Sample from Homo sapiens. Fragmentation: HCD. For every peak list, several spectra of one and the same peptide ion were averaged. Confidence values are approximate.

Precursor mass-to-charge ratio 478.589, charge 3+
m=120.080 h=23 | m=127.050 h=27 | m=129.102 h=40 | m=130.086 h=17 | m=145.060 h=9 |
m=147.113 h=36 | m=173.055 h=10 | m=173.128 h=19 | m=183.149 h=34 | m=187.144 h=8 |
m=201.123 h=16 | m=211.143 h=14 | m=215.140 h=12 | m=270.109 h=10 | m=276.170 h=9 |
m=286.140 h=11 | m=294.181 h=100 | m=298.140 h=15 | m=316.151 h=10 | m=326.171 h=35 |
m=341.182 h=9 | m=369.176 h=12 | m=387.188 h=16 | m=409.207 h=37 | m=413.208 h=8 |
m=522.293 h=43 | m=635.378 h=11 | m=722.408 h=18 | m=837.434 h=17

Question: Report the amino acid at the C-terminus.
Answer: Lysine (K).

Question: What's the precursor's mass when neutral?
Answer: Neutral mass: 1432.745 Da; formula: (m/z − 1.00728) × 3.

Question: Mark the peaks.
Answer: 120.080 -> Imm-F | 129.102 -> y(1)-H2O+ | 130.086 -> y(1)-NH3+ | 145.060 -> a(2)+ | 147.113 -> y(1)+ | 173.055 -> b(2)+ | 173.128 -> int(SL-CO) | 183.149 -> int(PL-CO) | 187.144 -> int(LT-CO) | 201.123 -> int(SL) | 211.143 -> int(PL) | 215.140 -> int(LT) | 276.170 -> y(2)-H2O+ | 286.140 -> b(3)+ | 294.181 -> y(2)+ | 298.140 -> int(LDS-H2O) | 316.151 -> int(LDS) | 326.171 -> int(PLD) | 369.176 -> b(4)-H2O+ | 387.188 -> b(4)+ | 409.207 -> y(3)+ | 413.208 -> int(PLDS) | 522.293 -> y(4)+ | 635.378 -> y(5)+ | 722.408 -> y(6)+ | 837.434 -> y(7)+

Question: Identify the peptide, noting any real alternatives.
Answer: GDLTPLDSLIDFK, high